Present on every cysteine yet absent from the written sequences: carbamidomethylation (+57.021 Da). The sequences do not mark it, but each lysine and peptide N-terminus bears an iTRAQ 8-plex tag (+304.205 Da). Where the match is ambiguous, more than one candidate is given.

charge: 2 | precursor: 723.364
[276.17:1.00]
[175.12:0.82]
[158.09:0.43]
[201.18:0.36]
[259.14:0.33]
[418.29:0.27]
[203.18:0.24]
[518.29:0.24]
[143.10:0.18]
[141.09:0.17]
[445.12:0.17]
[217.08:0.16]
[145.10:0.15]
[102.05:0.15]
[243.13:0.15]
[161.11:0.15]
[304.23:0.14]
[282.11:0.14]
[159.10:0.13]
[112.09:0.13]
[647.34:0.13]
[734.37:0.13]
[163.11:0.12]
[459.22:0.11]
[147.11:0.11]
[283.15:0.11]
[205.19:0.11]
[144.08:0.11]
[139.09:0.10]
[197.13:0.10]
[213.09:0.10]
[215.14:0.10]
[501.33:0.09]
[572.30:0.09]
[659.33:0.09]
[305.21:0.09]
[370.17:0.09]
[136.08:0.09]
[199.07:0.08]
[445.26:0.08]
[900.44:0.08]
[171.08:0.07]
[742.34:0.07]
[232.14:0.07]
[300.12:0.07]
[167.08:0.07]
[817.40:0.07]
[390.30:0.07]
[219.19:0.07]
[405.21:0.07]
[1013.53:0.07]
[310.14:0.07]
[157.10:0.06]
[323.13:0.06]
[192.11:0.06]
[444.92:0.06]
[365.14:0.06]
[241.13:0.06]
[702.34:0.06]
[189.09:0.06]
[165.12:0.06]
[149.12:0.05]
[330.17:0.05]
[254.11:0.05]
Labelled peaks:
175.12  y1 +R
276.17  y2 +T
405.21  y3 +E
518.29  y4 +L
647.34  y5 +E
734.37  y6 +S
418.29  b1 +L
158.09  y1-NH3
259.14  y2-NH3
817.40  y7-CH4SO
501.33  b2-CH4SO
390.30  a1
330.17  int. SEL
102.05  imm. E
112.09  imm. R-NH3
305.21  intact tag
Best match: LM(ox)M(ox)SELETR
Estimated confidence: near certain, 99%
Competing matches: none
Formula: C52[13C]7H104N15[15N]O21S2
Explained intensity: 45%
Bonds covered: 7 of 8
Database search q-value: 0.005
Protein match: Adenylate kinase 4, mitochondrial (Ak4, Q9WUS0)
Order not fixed by the main ion series: none

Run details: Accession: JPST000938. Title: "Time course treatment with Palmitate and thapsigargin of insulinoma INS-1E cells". Species: Rattus rattus. Conditions of this sample: material: INS-1E insulinoma cells; strain: INS-1E. Protease for the digest: trypsin. Spectra from LTQ Orbitrap Velos, fragmentation method HCD.